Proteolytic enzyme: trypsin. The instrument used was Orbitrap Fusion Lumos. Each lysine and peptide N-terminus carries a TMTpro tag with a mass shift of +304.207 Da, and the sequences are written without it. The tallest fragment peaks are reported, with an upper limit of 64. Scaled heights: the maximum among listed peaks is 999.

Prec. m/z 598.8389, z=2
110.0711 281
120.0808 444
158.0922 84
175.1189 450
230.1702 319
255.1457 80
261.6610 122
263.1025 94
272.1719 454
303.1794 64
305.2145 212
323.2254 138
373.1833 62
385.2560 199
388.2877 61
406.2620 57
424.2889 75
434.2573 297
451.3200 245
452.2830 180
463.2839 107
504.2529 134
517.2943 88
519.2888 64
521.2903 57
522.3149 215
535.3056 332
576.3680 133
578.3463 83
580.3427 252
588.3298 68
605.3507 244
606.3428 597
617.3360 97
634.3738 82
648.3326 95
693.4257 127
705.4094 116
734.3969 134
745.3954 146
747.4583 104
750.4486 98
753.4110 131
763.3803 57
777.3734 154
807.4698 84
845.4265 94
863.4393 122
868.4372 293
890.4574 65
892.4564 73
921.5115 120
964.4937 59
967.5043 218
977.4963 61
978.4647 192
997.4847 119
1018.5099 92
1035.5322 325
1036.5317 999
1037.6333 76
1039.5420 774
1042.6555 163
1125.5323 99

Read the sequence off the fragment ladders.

From precursor m/z 598.8389 and charge 2+, the neutral mass comes to 1195.663 Da.

The y ions, taken from the C-terminus, build up from water plus a proton (19.018):
y1 175.1189: +156.1011 = R
y ion 504.2529: +329.1340 = a gap (residues unknown)
y ion 617.3360: +113.0831 = L/I
y ion 745.3954: +128.0594 = Q
MH+ minus the last y ion: 451.28 = F with the terminal +304.21

Start at 1.007 (a proton) and follow the b series from the N-terminus:
b1 452.2830: +451.2757 = F with the terminal +304.21
b2 580.3427: +128.0597 = Q
b3 693.4257: +113.0830 = L/I
b4 750.4486: +57.0229 = G
b5 807.4698: +57.0212 = G
b6 921.5115: +114.0417 = N
What is left from the last b ion to MH+ less water: 257.15 = a mass that would fit R + T

b 921.5115 plus y 175.1189 differs from the neutral mass plus two protons by 101.05 = T

Calculated mass 1195.663 Da; matched peptide FQLGGNTR. Telling L from I takes more than these masses.

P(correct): 0.99
Peak identities:
175.1189  y1
504.2529  y5
617.3360  y6
745.3954  y7
452.2830  b1
580.3427  b2
693.4257  b3
750.4486  b4
807.4698  b5
921.5115  b6
158.0922  y1-NH3
373.1833  y3-NH3
424.2889  a1
120.0808  Imm-F
305.2145  tag ion